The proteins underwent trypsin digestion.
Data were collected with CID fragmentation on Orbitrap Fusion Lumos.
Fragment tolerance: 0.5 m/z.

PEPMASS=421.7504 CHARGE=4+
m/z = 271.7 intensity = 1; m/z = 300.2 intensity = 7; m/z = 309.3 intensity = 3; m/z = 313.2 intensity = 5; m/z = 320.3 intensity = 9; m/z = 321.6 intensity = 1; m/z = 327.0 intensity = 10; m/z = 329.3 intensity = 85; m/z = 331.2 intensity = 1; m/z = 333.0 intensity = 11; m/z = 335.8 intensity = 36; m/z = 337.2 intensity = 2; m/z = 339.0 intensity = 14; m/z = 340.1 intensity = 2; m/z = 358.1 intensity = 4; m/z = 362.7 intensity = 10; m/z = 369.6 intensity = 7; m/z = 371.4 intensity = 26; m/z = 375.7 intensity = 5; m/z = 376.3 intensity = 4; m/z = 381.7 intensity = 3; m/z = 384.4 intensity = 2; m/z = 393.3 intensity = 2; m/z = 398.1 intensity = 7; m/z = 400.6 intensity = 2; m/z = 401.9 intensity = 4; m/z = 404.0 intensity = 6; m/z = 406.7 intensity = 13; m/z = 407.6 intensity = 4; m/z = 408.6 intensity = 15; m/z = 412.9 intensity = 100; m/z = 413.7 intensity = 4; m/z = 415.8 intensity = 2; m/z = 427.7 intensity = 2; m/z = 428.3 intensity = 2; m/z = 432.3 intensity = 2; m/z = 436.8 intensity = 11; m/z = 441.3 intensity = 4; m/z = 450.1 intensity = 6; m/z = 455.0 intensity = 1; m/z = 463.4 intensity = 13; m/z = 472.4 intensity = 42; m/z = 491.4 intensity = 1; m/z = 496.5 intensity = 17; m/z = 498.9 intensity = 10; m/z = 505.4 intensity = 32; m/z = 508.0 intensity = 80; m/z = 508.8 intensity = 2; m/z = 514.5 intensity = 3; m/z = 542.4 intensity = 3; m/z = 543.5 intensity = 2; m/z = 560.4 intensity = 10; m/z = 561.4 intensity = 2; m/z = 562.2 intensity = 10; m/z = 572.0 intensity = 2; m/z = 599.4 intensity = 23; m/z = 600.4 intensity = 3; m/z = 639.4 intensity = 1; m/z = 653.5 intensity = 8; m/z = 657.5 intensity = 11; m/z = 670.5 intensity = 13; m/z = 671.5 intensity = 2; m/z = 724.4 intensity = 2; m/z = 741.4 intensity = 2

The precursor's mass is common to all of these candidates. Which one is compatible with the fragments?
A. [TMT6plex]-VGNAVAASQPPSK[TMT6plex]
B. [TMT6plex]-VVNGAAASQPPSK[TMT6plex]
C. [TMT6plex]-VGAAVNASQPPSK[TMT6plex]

Candidate B.

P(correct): 99%
Fragment matches:
376.3 y1
463.4 y2
560.4 y3
657.5 y4
436.8 y6(2+)
472.4 y7(2+)
508.0 y8(2+)
572.0 y10(2+)
329.3 b1
428.3 b2
599.4 b4
670.5 b5
335.8 b5(2+)
741.4 b6
371.4 b6(2+)
406.7 b7(2+)
498.9 y8-H2O(2+)
505.4 b9-H2O(2+)
561.4 y3 iso1
600.4 b4 iso1
671.5 b5 iso1